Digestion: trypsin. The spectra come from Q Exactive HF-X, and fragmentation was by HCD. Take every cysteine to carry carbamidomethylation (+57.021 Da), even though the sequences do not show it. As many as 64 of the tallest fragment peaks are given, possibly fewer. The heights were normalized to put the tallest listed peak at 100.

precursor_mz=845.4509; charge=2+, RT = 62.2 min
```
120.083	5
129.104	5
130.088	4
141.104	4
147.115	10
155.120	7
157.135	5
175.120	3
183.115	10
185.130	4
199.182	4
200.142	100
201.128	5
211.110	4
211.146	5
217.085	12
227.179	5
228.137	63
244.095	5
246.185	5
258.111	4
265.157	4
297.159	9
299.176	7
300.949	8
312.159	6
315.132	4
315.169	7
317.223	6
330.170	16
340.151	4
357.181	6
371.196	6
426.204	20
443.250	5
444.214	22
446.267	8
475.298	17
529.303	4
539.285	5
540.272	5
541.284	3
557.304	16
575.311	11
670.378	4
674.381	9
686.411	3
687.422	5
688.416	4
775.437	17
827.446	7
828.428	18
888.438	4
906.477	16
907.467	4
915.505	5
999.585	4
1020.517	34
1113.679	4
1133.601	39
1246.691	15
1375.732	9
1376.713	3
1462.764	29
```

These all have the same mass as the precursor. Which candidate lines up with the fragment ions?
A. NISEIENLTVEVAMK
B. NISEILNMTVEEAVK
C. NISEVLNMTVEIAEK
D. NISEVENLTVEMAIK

Option B: NISEILNMTVEEAVK. The number of matched b and y ions is 9 for A, 16 for B, 7 for C and 7 for D.

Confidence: 99%
Ions assigned: y1-H2O at 129.104, y1-NH3 at 130.088, y1 at 147.115, int(IS-H2O) at 183.115, int(IL-CO) at 199.182, a2 at 200.142, int(IS) at 201.128, b2-NH3 at 211.110, int(SE) at 217.085, int(IL) at 227.179, b2 at 228.137, y2 at 246.185, b3-H2O at 297.159, int(ISE-H2O) at 312.159, b3 at 315.169, y3 at 317.223, int(ISE) at 330.170, b4-H2O at 426.204, b4 at 444.214, y4 at 446.267, a5 at 529.303, b5-H2O at 539.285, b5-NH3 at 540.272, b5 at 557.304, y5 at 575.311, y6 at 674.381, y7 at 775.437, y8 at 906.477, y9 at 1020.517, y10 at 1133.601, y11 at 1246.691, y12 at 1375.732, y13 at 1462.764